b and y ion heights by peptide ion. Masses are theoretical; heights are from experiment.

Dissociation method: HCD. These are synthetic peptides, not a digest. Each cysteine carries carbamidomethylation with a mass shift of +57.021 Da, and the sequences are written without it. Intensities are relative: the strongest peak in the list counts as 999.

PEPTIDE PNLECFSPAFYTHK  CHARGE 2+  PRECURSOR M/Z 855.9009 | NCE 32
147.113:60 [y1]
212.103:999 [b2]
284.172:260 [y2]
325.187:420 [b3]
385.219:230 [y3]
454.230:310 [b4]
548.283:200 [y4]
549.274:10 [y9 2+]
614.260:110 [b5]
695.351:140 [y5]
761.329:30 [b6]
766.388:60 [y6]
848.361:70 [b7]
863.441:609 [y7]
950.473:470 [y8]
1016.451:60 [b9]
1097.542:260 [y9]
1163.519:20 [b10]
1257.572:450 [y10]
1386.615:180 [y11]
1499.699:130 [y12]
1613.742:20 [y13]

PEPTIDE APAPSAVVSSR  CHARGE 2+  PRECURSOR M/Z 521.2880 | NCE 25
169.097:480 [b2]
240.134:549 [b3]
337.187:30 [b4]
349.183:50 [y3]
401.725:999 [y8 2+]
424.219:20 [b5]
437.243:380 [y9 2+]
448.251:80 [y4]
485.769:539 [y10 2+]
495.256:30 [b6]
547.320:80 [y5]
594.325:20 [b7]
618.357:40 [y6]
693.393:10 [b8]
705.389:80 [y7]
802.442:639 [y8]
873.479:250 [y9]
970.532:10 [y10]

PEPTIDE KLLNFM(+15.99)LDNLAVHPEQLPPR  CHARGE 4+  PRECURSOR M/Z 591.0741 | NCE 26
175.119:40 [y1]
242.186:40 [b2]
272.172:60 [y2]
355.270:100 [b3]
369.224:180 [y3]
382.212:280 [b6 2+]
418.735:120 [y7 2+]
469.313:100 [b4]
482.309:40 [y4]
487.264:280 [y8 2+]
496.268:80 [b8 2+]
536.799:200 [y9 2+]
553.289:80 [b9 2+]
572.317:999 [y10 2+]
584.643:40 [b15 3+]
609.831:140 [b10 2+]
616.382:500 [b5]
628.859:440 [y11 2+]
631.661:60 [y16 3+]
669.675:40 [y17 3+]
685.881:719 [y12 2+]
707.370:40 [y18 3+]
743.394:619 [y13 2+]
763.417:380 [b6]
799.936:440 [y14 2+]
836.462:480 [y7]
873.454:40 [y15 2+]
876.501:60 [b7]
973.521:100 [y8]
991.528:40 [b8]
1072.590:40 [y9]
1105.571:100 [b9]

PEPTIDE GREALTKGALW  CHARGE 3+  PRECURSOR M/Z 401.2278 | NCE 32
205.097:999 [y1]
214.130:110 [b2]
318.181:120 [y2]
343.172:210 [b3]
378.722:80 [b7 2+]
389.218:70 [y3]
407.233:410 [b8 2+]
414.210:450 [b4]
442.751:549 [b9 2+]
499.293:400 [b10 2+]
527.294:519 [b5]
574.335:40 [y5]
628.341:480 [b6]
675.382:90 [y6]
756.436:320 [b7]
813.458:100 [b8]
884.495:90 [b9]

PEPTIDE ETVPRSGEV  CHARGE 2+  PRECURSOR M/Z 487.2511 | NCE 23
118.086:160 [y1]
231.098:130 [b2]
322.672:360 [y6 2+]
330.166:30 [b3]
372.206:70 [y7 2+]
428.712:20 [b8 2+]
547.283:70 [y5]
644.336:999 [y6]
743.405:160 [y7]
856.416:30 [b8]

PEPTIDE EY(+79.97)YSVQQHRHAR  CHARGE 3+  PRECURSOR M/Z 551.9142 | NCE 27
175.119:30 [y1]
270.162:40 [y4 2+]
338.691:110 [y5 2+]
373.080:130 [b2]
383.215:30 [y3]
402.720:210 [y6 2+]
466.750:619 [y7 2+]
516.284:370 [y8 2+]
536.143:30 [b3]
559.800:939 [y9 2+]
623.175:10 [b4]
641.332:999 [y10 2+]
740.312:10 [b11 2+]
762.846:120 [y11 2+]

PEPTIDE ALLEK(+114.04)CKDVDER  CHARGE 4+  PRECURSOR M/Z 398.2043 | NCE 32
175.119:200 [y1]
185.128:190 [b2]
304.162:999 [y2]
381.193:30 [y6 2+]
419.188:250 [y3]
461.208:80 [y7 2+]
469.230:20 [y10 3+]
518.257:160 [y4]
582.277:230 [y8 2+]
633.284:270 [y5]
646.799:160 [y9 2+]
703.341:60 [y10 2+]
761.379:150 [y6]
921.409:220 [y7]

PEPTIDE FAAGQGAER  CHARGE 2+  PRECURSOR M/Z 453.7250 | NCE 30
175.119:130 [y1]
219.113:589 [b2]
290.150:50 [b3]
304.162:20 [y2]
309.154:10 [y6 2+]
344.672:20 [y7 2+]
375.199:20 [y3]
432.220:260 [y4]
560.279:80 [y5]
617.300:460 [y6]
688.337:999 [y7]
759.374:300 [y8]

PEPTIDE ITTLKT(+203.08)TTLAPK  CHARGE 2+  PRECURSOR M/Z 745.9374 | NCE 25
244.166:999 [y2]
315.203:80 [y3]
429.271:80 [b4]
588.348:100 [y9 2+]
638.872:130 [y10 2+]
689.395:100 [y11 2+]
934.509:140 [y7]
1062.604:120 [y8]
1276.736:90 [y10]

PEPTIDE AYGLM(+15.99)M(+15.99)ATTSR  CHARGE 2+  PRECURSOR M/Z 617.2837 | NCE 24
175.119:40 [y1]
235.108:240 [b2]
262.151:90 [y2]
292.129:300 [b3]
363.199:160 [y3]
405.213:100 [b4]
415.181:330 [y7 2+]
464.246:200 [y4]
471.723:200 [y8 2+]
500.234:999 [y9 2+]
535.283:160 [y5]
552.249:80 [b5]
581.765:440 [y10 2+]
682.319:300 [y6]
699.284:40 [b6]
770.321:50 [b7]
829.354:539 [y7]
871.369:40 [b8]
942.438:60 [y8]
972.417:20 [b9]
999.460:569 [y9]

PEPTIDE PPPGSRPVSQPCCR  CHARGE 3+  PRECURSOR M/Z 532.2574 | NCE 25
195.113:96 [b2]
592.233:27 [y4]
652.303:55 [y11 2+]
700.830:999 [y12 2+]
749.356:301 [y13 2+]

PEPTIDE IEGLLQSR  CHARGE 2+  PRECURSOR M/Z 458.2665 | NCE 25
243.134:350 [b2]
262.151:40 [y2]
300.155:110 [b3]
390.210:100 [y3]
401.725:20 [y7 2+]
413.239:50 [b4]
503.294:210 [y4]
616.378:50 [y5]
673.399:999 [y6]
802.442:330 [y7]

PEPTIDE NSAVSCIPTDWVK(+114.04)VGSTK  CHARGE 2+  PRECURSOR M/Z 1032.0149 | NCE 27
202.082:100 [b2]
273.119:210 [b3]
372.188:150 [b4]
392.214:100 [y4]
491.282:70 [y5]
619.250:40 [b6]
666.351:60 [y11 2+]
722.893:30 [y12 2+]
732.334:80 [b7]
733.420:90 [y6]
931.477:50 [y16 2+]
974.993:50 [y17 2+]
1018.568:60 [y8]
1331.695:999 [y11]
1444.779:90 [y12]
1604.810:90 [y13]
1691.842:130 [y14]